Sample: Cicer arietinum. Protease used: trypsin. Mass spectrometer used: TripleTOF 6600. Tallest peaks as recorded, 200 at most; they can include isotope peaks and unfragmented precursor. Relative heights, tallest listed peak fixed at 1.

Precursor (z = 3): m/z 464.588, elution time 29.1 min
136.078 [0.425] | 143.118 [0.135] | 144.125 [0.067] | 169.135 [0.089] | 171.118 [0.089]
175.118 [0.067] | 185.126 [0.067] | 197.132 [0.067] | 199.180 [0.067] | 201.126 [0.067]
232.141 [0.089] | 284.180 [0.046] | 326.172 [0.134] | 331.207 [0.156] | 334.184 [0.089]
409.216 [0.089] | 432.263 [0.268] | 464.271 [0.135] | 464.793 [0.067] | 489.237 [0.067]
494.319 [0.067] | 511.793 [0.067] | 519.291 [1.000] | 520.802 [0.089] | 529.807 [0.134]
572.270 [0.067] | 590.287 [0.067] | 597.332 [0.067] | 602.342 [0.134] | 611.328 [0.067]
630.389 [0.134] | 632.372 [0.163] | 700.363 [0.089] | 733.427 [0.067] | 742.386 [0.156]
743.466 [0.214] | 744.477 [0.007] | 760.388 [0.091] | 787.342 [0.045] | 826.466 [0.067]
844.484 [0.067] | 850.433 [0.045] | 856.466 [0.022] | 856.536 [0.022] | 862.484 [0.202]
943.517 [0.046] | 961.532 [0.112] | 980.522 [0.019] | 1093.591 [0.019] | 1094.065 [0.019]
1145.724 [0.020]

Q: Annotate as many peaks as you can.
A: 175.118 [y(1) +R]; 232.141 [y(2) +G]; 331.207 [y(3) +V]; 432.263 [y(4) +T]; 519.291 [y(5) +S]; 632.372 [y(6) +I]; 733.427 [y(7) +T]; 961.532 [y(9) +VE]; 529.807 [y(10)++ +P]; 611.328 [y(11)++ +Y]; 760.388 [b(7)]; 943.517 [y(9)-H2O]; 742.386 [b(7)-H2O]; 143.118 [a(2)]; 326.172 [int(PVE)]; 489.237 [int(YPVE)]; 136.078 [imm(Y)]

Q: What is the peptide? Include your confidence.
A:
1) GLYPVETISTVGR: 99%